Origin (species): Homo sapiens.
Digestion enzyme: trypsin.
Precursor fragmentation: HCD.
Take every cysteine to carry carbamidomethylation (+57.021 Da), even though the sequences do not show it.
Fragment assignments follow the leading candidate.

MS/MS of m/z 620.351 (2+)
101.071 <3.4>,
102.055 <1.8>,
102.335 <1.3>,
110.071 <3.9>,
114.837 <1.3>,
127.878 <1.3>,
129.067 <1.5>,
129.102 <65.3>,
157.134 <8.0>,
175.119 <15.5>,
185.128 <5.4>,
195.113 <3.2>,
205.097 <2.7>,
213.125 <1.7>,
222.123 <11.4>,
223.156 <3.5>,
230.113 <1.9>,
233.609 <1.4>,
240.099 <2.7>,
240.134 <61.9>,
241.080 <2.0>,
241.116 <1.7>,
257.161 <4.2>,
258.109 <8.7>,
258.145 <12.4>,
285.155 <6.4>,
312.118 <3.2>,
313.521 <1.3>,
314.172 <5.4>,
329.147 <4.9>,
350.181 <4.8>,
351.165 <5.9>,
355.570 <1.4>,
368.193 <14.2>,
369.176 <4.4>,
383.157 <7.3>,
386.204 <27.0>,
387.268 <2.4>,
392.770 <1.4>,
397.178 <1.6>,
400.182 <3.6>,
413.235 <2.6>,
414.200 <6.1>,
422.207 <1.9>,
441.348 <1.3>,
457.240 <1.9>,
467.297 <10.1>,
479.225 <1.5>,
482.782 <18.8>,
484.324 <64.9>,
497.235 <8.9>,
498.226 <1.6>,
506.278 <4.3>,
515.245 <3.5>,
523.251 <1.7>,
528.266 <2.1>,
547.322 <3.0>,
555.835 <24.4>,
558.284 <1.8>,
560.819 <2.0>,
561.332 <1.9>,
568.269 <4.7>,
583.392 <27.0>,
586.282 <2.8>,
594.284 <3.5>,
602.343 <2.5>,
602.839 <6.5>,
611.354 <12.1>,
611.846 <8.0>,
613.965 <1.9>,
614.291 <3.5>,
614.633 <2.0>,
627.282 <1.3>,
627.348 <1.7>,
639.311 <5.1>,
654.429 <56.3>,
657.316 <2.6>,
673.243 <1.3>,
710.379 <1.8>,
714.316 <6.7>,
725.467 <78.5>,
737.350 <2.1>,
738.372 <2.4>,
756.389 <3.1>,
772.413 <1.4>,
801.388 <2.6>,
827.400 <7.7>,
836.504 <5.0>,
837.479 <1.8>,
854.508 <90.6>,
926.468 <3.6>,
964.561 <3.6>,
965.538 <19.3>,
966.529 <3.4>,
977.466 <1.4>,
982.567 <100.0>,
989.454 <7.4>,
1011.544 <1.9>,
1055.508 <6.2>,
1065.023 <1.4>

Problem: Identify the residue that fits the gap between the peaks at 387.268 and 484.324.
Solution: The interval measures 97.056 and matches proline (P), residue mass 97.053.

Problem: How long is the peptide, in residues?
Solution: Peptide length = 11 residues.

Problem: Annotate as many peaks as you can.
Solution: 175.119 [y1 +R]; 387.268 [y3 +LV]; 484.324 [y4 +P]; 583.392 [y5 +V]; 654.429 [y6 +A]; 725.467 [y7 +A]; 854.508 [y8 +E]; 982.567 [y9 +Q]; 555.835 [y10 2+ +K]; 258.145 [b2 +EK]; 386.204 [b3 +Q]; 515.245 [b4 +E]; 586.282 [b5 +A]; 657.316 [b6 +A]; 756.389 [b7 +V]; 966.529 [b9 +PL]; 257.161 [y2-NH3]; 467.297 [y4-NH3]; 836.504 [y8-H2O]; 837.479 [y8-NH3]; 964.561 [y9-H2O]; 965.538 [y9-NH3]; 482.782 [y9-H2O 2+]; 547.322 [y10-NH3 2+]; 240.134 [b2-H2O]; 241.116 [b2-NH3]; 368.193 [b3-H2O]; 369.176 [b3-NH3]; 497.235 [b4-H2O]; 568.269 [b5-H2O]; 639.311 [b6-H2O]; 738.372 [b7-H2O]; 102.055 [a1]; 558.284 [a5]; 611.354 [prec-H2O 2+]; 611.846 [prec-NH3 2+]; 230.113 [QE-CO internal]; 240.099 [QE-H2O internal]; 258.109 [QE internal]; 329.147 [QEA internal]; 400.182 [QEAA internal]; 457.240 [KQEA internal]; 101.071 [immonium Q]

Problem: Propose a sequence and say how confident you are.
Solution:
  EKQEAAVPLVR	probable
Likely co-fragmented peptide: AIEVLSDEHAR (2+), giving 185.128 [b2]; 314.172 [b3]; 627.282 [y5]; 714.316 [y6]; 827.400 [y7]; 926.468 [y8]; 1055.508 [y9]